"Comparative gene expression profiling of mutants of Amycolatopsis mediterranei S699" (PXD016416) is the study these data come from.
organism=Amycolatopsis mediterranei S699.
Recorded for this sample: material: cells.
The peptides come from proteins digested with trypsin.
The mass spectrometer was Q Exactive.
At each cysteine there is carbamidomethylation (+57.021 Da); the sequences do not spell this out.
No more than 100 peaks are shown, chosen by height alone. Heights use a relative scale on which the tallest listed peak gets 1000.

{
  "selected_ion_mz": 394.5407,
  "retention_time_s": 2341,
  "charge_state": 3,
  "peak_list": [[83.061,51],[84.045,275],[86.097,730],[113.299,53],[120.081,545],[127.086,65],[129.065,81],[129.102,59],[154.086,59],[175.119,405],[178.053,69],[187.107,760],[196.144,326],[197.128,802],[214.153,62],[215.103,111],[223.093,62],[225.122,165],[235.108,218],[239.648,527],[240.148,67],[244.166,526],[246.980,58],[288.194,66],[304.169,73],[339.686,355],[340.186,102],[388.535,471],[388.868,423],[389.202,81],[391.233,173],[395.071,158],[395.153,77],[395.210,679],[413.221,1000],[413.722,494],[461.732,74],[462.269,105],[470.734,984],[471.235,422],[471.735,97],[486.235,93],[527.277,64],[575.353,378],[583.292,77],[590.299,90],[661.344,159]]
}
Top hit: QLDFAEFRR (very strong)
Modifications: none
Molecular formula: C53H80N16O15
Calculated mass: 1180.5989 Da
Error: +1.2 ppm
Cleavages seen: 7 of 8
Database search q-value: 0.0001
Protein's organism: Amycolatopsis mediterranei
Fragment assignments: 84.045 -> imm E-H2O | 86.097 -> imm L/I | 120.081 -> imm F | 175.119 -> y1+ | 214.153 -> a2+ | 225.122 -> b2-NH3+ | 239.648 -> y3++ | 240.148 -> y3++ 13C | 304.169 -> y4++ | 339.686 -> y5++ | 340.186 -> y5++ 13C | 388.535 -> parent-H2O+++ | 388.868 -> parent-H2O+++ 13C | 389.202 -> parent-H2O+++ 13C2 | 413.221 -> y6++ | 413.722 -> y6++ 13C | 461.732 -> y7-H2O++ | 470.734 -> y7++ | 471.235 -> y7++ 13C | 471.735 -> y7++ 13C2 | 486.235 -> b4-H2O+ | 527.277 -> y8++ | 590.299 -> y4-NH3+ | 661.344 -> y5-NH3+